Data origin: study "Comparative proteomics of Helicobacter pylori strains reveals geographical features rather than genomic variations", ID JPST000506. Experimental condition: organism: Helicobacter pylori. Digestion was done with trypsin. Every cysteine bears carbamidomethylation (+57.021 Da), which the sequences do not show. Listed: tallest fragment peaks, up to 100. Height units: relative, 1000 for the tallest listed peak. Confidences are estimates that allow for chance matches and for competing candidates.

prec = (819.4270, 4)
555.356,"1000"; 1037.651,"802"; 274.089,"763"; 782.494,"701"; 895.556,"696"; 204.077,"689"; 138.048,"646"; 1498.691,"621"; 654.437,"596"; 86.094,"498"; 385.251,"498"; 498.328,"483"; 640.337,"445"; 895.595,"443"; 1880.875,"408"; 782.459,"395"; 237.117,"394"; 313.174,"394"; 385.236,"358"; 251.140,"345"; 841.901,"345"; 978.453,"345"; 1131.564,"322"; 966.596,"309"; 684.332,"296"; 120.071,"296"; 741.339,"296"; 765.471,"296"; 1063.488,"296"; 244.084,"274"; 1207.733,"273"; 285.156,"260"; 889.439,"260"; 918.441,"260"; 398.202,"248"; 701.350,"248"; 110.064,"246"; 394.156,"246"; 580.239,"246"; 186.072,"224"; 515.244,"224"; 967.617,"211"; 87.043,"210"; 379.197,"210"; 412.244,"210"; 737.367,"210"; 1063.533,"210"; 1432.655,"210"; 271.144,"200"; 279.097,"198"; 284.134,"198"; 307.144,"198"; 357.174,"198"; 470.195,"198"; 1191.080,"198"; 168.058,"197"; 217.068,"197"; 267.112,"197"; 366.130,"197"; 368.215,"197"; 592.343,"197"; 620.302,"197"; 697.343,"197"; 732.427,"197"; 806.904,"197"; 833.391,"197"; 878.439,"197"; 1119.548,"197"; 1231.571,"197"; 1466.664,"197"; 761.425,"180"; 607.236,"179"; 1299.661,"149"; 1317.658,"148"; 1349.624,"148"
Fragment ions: 385.251 [y3 +PLR], 498.328 [y4 +L], 555.356 [y5 +G], 654.437 [y6 +V], 782.494 [y7 +Q], 895.556 [y8 +I], 966.596 [y9 +A], 1037.651 [y10 +A], 1207.733 [y12 +GL], 765.471 [y7-NH3], 833.391 [b7-NH3], 357.174 [int. QLD], 86.094 [imm. L/I]
Assignment: LHQQLDDM(ox)HETM(ox)IASDGIGLAAIQVGLPLR
Estimated probability: 90%
PTMs: oxidation on M8 and oxidation on M12 | Molecular formula: C140H232N40O46S2 | Theoretical neutral mass: 3273.6486 Da | Precursor mass error: +9.2 ppm | Explained intensity: 28% | Bonds covered: 9 of 29 | Protein: Peptide deformylase (def, A0A496JBR5) | Position in protein: 28-57